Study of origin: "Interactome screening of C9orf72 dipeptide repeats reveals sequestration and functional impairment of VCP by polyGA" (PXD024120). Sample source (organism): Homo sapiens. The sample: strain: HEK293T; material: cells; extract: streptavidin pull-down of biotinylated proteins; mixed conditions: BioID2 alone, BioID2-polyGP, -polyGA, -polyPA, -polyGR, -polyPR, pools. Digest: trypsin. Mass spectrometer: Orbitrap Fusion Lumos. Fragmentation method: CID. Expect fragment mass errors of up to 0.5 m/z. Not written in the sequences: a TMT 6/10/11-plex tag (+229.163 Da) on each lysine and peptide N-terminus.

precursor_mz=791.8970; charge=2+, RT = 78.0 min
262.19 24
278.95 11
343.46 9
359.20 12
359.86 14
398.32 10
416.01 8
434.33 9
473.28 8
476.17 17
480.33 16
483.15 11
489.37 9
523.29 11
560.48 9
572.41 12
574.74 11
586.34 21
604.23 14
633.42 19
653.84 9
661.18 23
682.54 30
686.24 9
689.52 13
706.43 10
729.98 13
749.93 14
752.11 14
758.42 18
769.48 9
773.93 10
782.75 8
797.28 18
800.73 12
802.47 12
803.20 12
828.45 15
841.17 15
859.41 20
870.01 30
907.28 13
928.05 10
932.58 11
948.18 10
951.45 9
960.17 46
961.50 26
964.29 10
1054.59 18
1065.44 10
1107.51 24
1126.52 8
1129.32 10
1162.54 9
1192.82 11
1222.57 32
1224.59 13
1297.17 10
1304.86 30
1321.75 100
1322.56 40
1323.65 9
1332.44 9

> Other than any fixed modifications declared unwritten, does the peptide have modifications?
No modifications to list.

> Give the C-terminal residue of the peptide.
D = aspartate.

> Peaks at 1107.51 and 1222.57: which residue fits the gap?
A difference of 115.06 is observed; it matches aspartate (D), residue mass 115.03.

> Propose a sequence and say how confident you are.
1. EPIIDYFDVQD (confidence 99%)

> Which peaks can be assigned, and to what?
262.19 (y2) | 359.20 (b1) | 476.17 (y4) | 682.54 (b4) | 782.75 (precursor-H2O(2+)) | 797.28 (b5) | 1107.51 (b7) | 1222.57 (b8) | 1224.59 (y10) | 1321.75 (b9) | 1322.56 (b9 13C)

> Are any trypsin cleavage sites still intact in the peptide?
None were missed.

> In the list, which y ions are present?
y2, y4 and y10.

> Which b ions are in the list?
b1, b4, b5, b7, b8 and b9.